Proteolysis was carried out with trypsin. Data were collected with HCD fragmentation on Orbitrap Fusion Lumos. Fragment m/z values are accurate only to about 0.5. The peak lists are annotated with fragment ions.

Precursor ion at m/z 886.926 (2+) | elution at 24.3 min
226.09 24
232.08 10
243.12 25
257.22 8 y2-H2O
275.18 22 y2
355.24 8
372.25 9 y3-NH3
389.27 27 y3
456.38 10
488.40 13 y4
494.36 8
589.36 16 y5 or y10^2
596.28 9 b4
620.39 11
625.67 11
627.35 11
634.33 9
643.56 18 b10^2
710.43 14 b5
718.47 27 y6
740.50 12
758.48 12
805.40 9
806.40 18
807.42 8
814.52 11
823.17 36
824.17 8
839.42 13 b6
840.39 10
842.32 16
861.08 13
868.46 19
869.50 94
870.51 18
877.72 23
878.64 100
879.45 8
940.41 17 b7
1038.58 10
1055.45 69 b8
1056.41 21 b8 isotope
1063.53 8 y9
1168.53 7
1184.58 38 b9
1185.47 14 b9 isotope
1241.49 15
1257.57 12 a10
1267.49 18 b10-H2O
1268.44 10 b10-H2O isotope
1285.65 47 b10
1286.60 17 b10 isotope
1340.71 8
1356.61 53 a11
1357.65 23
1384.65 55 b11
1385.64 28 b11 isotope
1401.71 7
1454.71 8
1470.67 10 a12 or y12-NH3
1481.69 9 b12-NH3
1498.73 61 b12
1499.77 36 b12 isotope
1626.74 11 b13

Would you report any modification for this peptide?
No, none to report.

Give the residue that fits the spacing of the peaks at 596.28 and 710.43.
gap=114.15; residue=asparagine (N); residue mass=114.04

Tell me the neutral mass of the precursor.
In daltons, 1771.837, from (m/z − 1.00728) × 2.

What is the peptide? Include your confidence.
REYFNETDETVNKK - 0.99

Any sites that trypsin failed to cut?
Yes; the enzyme missed 2, after R1 and K13.